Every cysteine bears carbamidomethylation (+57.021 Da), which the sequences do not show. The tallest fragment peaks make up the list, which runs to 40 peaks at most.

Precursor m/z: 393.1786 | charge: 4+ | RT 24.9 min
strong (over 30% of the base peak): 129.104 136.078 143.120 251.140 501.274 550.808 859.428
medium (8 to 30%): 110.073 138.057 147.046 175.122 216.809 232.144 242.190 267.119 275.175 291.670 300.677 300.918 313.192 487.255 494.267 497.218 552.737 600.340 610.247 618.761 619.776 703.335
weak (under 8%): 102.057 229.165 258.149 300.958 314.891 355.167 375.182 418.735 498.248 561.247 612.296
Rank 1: YGIDQDEHNHEGR - confident
Formula: C64H92N22O25
Monoisotopic mass: 1568.6604 Da
Precursor mass error: +15.8 ppm
Intensity explained: 25%
From protein: Apurinic/apyrimidinic endonuclease (xth, A0A1D2LXK3)
Taxon: Brochothrix thermosphacta
Neutral mass: 1568.685 Da
Order not shown by the fragments: Y1-I3, D6-E7, H10-E11
Assigned peaks:
136.078: imm Y
618.761: y10^2
497.218: y8^2
110.073: imm H
552.737: y9-17^2
232.144: y2
175.122: y1
610.247: y10-17^2
612.296: y5
102.057: imm E
561.247: y9^2
498.248: y4
375.182: y6^2

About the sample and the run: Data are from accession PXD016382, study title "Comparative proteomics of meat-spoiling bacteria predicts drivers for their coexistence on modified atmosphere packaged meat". Sample conditions: material: bacterial cells; medium: meat simulation medium; time: exponential growth phase. Digestion protease: trypsin. The instrument was Q Exactive HF-X, and the fragmentation method was HCD.